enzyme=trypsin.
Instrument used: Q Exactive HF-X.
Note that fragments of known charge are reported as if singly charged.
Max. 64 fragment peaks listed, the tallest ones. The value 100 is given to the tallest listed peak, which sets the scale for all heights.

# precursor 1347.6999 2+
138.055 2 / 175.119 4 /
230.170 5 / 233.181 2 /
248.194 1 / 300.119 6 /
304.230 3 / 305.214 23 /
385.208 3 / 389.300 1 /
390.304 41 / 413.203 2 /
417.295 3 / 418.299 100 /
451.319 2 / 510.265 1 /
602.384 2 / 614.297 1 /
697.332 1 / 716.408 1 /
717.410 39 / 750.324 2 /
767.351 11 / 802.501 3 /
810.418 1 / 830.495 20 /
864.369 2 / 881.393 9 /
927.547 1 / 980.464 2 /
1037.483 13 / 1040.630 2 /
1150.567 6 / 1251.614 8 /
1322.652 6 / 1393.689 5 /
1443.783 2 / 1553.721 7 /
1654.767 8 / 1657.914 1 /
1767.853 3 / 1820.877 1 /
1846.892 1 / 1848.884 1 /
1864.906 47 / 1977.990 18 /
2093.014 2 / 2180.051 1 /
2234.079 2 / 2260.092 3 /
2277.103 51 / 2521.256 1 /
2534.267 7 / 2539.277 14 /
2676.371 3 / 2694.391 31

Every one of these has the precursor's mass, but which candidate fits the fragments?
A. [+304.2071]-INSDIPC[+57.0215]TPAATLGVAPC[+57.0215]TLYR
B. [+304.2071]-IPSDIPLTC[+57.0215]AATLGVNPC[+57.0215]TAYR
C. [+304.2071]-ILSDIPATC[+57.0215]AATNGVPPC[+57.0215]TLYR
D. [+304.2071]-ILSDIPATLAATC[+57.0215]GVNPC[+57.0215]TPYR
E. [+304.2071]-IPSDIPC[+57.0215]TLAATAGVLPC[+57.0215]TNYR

B

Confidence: 0.99
Ions assigned: y1 at 175.119, int(PSD) at 300.119, whole tag at 305.214, a1 at 390.304, int(PSDI) at 413.203, b1 at 418.299, y4 at 510.265, b3 at 602.384, int(PLTC[+57.0215]AA) at 614.297, b4 at 717.410, y6-NH3 at 750.324, y6 at 767.351, a5 at 802.501, b5 at 830.495, y7-NH3 at 864.369, y7 at 881.393, b6 at 927.547, y8 at 980.464, y9 at 1037.483, b7 at 1040.630, y10 at 1150.567, y11 at 1251.614, y12 at 1322.652, y13 at 1393.689, b11 at 1443.783, y14 at 1553.721, y15 at 1654.767, b13 at 1657.914, y16 at 1767.853, y17-H2O at 1846.892, y17 at 1864.906, y18 at 1977.990, y19 at 2093.014, y20 at 2180.051, y21-NH3 at 2260.092, y21 at 2277.103, parent at 2694.391